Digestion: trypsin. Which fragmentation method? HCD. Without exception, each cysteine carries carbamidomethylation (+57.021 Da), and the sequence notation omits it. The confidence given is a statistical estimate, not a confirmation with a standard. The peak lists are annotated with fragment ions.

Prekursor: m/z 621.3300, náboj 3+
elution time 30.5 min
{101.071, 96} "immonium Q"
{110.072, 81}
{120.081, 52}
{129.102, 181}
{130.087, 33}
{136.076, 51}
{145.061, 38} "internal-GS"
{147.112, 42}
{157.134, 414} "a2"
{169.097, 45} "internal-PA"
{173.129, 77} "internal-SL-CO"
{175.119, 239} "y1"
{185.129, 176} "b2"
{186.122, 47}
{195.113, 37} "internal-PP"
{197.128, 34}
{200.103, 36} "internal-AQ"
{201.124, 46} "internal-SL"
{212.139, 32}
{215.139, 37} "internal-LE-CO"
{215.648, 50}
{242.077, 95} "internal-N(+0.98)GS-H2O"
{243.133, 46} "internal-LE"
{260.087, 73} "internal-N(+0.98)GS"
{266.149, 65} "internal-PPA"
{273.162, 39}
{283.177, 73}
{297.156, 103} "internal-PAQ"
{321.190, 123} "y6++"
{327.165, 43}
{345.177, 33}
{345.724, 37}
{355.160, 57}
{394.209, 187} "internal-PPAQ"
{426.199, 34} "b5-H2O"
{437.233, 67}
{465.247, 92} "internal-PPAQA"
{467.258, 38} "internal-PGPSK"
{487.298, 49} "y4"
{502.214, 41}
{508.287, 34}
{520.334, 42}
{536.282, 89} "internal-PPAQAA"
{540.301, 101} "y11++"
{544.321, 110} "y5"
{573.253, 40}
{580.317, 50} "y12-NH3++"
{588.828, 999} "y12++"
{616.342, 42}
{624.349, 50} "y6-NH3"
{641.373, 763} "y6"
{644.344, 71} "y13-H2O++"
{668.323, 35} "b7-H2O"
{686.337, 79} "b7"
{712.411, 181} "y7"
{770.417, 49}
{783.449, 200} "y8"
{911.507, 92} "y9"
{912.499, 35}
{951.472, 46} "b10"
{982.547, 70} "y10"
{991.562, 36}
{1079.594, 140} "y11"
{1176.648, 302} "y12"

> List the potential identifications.
LAN(+0.98)GSLEPPAQAAPGPSKR, 99%

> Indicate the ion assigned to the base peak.
The ion y12++ gives the peak at m/z 588.828; it corresponds to the last 12 residues (PPAQAAPGPSKR), charge 2+.

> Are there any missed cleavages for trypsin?
The number of missed sites is 1: after K18.

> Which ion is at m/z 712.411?
At m/z 712.411: y7, corresponding to the last 7 residues (APGPSKR), charge 1+.